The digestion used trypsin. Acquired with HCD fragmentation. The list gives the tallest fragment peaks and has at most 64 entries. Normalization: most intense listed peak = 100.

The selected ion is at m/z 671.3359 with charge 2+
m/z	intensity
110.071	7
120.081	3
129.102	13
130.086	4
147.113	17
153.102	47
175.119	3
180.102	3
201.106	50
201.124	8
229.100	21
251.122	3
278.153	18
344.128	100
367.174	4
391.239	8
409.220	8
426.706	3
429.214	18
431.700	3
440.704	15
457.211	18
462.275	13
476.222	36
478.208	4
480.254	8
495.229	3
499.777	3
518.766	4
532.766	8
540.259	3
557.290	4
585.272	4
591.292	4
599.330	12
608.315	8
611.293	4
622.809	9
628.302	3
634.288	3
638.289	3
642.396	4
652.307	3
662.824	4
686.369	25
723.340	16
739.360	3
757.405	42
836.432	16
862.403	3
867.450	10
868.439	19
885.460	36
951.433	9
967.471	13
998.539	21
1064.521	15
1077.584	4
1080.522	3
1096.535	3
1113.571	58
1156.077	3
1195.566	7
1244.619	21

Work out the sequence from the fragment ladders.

With a charge of 2+, the precursor at m/z 671.3359 amounts to 1340.657 Da as a neutral molecule.

Reading the y ions from the C-terminus, with water plus a proton (19.018) as the start:
y1 147.113: +128.095 = K
y2 278.153: +131.040 = M
y3 391.239: +113.086 = L/I
y4 462.275: +71.036 = A
y5 599.330: +137.055 = H
y6 686.369: +87.039 = S
y7 757.405: +71.036 = A
y8 885.460: +128.055 = Q
y9 998.539: +113.079 = L/I
y10 1113.571: +115.032 = D
y11 1244.619: +131.048 = M
The gap from the last y ion to the whole peptide (MH+) is 97.05, which corresponds to P

b-ion ladder, read starting at the N-terminus, from a single proton (1.007):
b2 229.100: +228.093 = possibly D + L/I, or E + V, or M + P, or N + N (order not shown)
b3 344.128: +115.028 = D
b4 457.211: +113.083 = L/I
b5 585.272: +128.061 = Q
b ion 951.433: +366.161 = a gap (residues unknown)
b ion 1064.521: +113.088 = L/I
b ion 1195.566: +131.045 = M
Step from the last b ion to MH+ less water: 128.09 = K

The matching sequence is PMDIQASHALMK, which has a calculated mass of 1340.658 Da. The masses do not tell L from I, so that choice is not read from the ladders.

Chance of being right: 0.99
Fragment annotation: 147.113: y1, 278.153: y2, 391.239: y3, 462.275: y4, 599.330: y5, 686.369: y6, 757.405: y7, 885.460: y8, 998.539: y9, 499.777: y9²⁺, 1113.571: y10, 557.290: y10²⁺, 1244.619: y11, 622.809: y11²⁺, 229.100: b2, 344.128: b3, 457.211: b4, 585.272: b5, 440.704: b8²⁺, 951.433: b9, 476.222: b9²⁺, 1064.521: b10, 532.766: b10²⁺, 1195.566: b11, 129.102: y1-H2O, 130.086: y1-NH3, 867.450: y8-H2O, 868.439: y8-NH3, 1096.535: y10-NH3, 638.289: b6-H2O, 431.700: b8-H2O²⁺, 201.106: a2, 429.214: a4, 662.824: precursor-NH3²⁺, 367.174: internal ASHA, 409.220: internal SHAL, 110.071: imm H